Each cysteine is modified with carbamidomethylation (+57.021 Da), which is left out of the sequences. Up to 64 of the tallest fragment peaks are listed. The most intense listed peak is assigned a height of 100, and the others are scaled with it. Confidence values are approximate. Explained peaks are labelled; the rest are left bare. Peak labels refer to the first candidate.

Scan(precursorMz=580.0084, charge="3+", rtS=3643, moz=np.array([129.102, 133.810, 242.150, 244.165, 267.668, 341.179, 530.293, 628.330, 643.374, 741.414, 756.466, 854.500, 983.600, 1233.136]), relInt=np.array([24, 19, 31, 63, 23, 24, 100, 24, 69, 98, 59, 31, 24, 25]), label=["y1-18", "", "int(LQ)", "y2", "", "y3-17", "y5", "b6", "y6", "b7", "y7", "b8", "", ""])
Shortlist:
- KEALEGLLQLITANPK | 90%
PTMs: none
Molecular formula: C78H136N20O24
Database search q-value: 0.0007
Species: Caenorhabditis elegans
Neutral mass: 1737.003 Da

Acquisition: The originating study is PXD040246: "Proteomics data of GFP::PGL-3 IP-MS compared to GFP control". The sample was obtained from Caenorhabditis elegans. The sample: material: embryos; treatment: heat stress (26 °C); extract: GFP-Trap immunoprecipitation. The protease used was trypsin. Fragment spectra were generated by HCD and measured on Orbitrap Exploris 480.